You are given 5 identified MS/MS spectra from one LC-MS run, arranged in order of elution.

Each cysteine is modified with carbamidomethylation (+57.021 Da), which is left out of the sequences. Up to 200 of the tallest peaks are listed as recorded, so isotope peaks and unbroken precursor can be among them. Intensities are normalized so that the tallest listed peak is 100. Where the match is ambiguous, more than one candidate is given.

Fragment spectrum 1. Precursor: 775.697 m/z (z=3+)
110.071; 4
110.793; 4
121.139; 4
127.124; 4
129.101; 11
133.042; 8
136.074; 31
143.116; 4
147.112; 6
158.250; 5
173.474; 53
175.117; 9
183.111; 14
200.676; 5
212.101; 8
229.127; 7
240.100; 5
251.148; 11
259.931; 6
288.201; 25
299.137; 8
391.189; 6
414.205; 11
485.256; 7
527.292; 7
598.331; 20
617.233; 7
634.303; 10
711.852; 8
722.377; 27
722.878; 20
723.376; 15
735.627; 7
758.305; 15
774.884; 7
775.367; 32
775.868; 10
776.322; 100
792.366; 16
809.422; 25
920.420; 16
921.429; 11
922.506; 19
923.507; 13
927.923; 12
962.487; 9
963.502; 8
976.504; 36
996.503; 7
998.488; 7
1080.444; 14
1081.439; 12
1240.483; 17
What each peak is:
147.11  y1 +K
634.30  y6
792.37  y8 +GT
920.42  y10 +GA
1080.44  y11 +C
1240.48  y12 +C
251.15  b2 +IH
414.21  b3 +Y
527.29  b4 +I
598.33  b5 +A
809.42  b7 +PN
922.51  b8 +I
129.10  y1-H2O
110.07  imm(H)
133.04  imm(C(cam))
136.07  imm(Y)
921.43  y10 isotope
923.51  b8 isotope
1081.44  y11 isotope
Candidates, best first:
1. IHYIAPNIYCCGAGTAADTEK (99%)
Calculated monoisotopic mass: 2324.0566 Da
Bonds covered: 12 of 20
Neutral mass: 2324.069 Da

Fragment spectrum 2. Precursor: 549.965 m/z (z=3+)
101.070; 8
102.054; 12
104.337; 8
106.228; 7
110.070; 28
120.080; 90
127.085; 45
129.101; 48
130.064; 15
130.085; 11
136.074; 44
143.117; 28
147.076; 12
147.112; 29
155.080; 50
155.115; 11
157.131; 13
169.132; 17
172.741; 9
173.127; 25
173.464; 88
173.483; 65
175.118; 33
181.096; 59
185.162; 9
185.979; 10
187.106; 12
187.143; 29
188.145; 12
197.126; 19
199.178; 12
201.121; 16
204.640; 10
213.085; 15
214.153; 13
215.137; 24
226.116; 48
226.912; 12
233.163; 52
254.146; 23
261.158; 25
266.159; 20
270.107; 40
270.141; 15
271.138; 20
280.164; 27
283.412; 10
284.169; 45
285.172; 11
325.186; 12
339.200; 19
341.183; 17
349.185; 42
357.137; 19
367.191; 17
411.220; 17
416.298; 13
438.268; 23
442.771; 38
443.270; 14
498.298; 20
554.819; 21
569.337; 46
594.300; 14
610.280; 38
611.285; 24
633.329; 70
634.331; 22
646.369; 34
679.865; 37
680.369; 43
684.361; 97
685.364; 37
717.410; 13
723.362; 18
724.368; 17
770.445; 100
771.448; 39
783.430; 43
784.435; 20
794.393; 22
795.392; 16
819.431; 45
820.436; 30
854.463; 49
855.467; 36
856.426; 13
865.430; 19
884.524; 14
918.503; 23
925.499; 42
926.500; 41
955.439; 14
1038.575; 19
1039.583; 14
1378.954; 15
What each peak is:
147.11  y1 +K
284.17  y2 +H
498.30  y4 +TI
569.34  y5 +A
684.36  y6 +D
783.43  y7 +V
854.46  y8 +A
925.50  y9 +A
1038.58  y10 +L
646.37  y13 2+ +PGV
155.08  b2 +GP
270.11  b3 +D
357.14  b4 +S
610.28  b7 +PGV
723.36  b8 +L
794.39  b9 +A
865.43  b10 +A
129.10  y1-H2O
130.09  y1-NH3
266.16  y2-H2O
127.09  a2
254.15  internal-PGV
438.27  internal-PGVLA
110.07  imm(H)
285.17  y2 isotope
611.29  b7 isotope
685.36  y6 isotope
724.37  b8 isotope
784.44  y7 isotope
795.39  b9 isotope
855.47  y8 isotope
926.50  y9 isotope
1039.58  y10 isotope
Candidates, best first:
1. GPDSPGVLAAVDATIHK (98%)
Calculated monoisotopic mass: 1646.8628 Da
Bonds covered: 12 of 16
Protein: Protein disulfide-isomerase A5 (ROHU_017027, A0A498NHN2)
Neutral mass: 1646.873 Da

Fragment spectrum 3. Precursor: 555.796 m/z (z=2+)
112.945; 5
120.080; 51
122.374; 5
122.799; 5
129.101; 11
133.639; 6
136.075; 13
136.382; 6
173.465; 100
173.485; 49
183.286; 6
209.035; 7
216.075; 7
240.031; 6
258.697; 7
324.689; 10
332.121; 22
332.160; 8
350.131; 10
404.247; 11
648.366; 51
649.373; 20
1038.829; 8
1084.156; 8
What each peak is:
404.25  y4
648.37  y6 +PF
324.69  y6 2+
350.13  b3 +DSF
129.10  y1-H2O
332.12  b3-H2O
332.16  internal-PFS
120.08  imm(F)
649.37  y6 isotope
Candidates, best first:
1. DSFIPFSIGK (90%)
Calculated monoisotopic mass: 1109.5757 Da
Bonds covered: 3 of 9
Protein: Cytochrome P450 2A9 (H4Q32_015468, A0ABQ8LGG7)
Neutral mass: 1109.577 Da

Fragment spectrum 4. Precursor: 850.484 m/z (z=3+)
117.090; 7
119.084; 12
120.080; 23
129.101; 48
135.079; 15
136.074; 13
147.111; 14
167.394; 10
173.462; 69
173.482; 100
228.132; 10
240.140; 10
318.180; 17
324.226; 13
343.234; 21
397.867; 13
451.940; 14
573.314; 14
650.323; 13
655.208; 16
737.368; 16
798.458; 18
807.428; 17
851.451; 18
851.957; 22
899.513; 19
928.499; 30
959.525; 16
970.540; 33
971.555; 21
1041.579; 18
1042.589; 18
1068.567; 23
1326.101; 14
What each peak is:
147.11  y1 +K
343.23  y3 +PV
798.46  y8
899.51  y9 +T
970.54  y10 +A
1041.58  y11 +A
129.10  y1-H2O
1042.59  y11 isotope
Candidates, best first:
1. LLKPGTCLALLEAQAATGGIIDPVK (90%)
Calculated monoisotopic mass: 2548.4298 Da
Bonds covered: 6 of 24
Neutral mass: 2548.430 Da

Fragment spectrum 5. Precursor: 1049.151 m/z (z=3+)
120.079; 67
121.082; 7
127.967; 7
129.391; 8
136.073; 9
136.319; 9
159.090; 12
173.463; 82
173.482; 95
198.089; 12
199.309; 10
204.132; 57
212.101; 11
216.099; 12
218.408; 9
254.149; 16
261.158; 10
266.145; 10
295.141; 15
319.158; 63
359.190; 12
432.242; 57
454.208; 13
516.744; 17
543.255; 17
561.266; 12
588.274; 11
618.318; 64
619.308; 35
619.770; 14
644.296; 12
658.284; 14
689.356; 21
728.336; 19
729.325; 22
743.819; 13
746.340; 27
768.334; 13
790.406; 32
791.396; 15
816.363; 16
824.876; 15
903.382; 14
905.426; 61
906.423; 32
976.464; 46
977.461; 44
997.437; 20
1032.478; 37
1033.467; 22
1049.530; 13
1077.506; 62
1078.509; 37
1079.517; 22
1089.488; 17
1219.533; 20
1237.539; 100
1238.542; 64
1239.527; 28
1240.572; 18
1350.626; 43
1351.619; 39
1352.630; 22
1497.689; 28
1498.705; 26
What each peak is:
204.13  y2 +GK
319.16  y3 +D
432.24  y4 +L
618.32  y5 +W
689.36  y6 +A
790.41  y7 +T
905.43  y8 +D
976.46  y9 +A
1077.51  y10 +T
1237.54  y11 +C
1350.63  y12 +I
1497.69  y13 +F
359.19  b4
561.27  b6 +MA
746.34  b8 +NA
1219.53  y11-H2O
254.15  b3-H2O
543.26  b6-H2O
658.28  b7-NH3
728.34  b8-H2O
729.33  b8-NH3
997.44  b11-NH3
212.10  internal-PN
261.16  internal-FI
295.14  internal-FF
120.08  imm(F)
159.09  imm(W)
121.08  imm(F) isotope
906.42  y8 isotope
977.46  y9 isotope
1078.51  y10 isotope
1079.52  y10 2nd isotope
1238.54  y11 isotope
1351.62  y12 isotope
1352.63  y12 2nd isotope
1498.71  y13 isotope
Candidates, best first:
1. GTLSMANAGPNTNGSQFFICTADTAWLDGK (99%)
Calculated monoisotopic mass: 3144.4281 Da
Bonds covered: 15 of 29
Protein: peptidylprolyl isomerase (ROHU_036535, A0A498N9I9)
Neutral mass: 3144.431 Da

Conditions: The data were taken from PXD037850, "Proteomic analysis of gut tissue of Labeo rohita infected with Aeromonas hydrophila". In terms of species, the sample is from Labeo rohita. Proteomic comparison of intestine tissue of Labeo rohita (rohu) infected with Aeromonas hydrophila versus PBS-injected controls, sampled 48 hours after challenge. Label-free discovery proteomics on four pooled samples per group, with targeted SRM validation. Enzyme used for proteolysis: trypsin. Instrument = Orbitrap Fusion; fragmentation = HCD.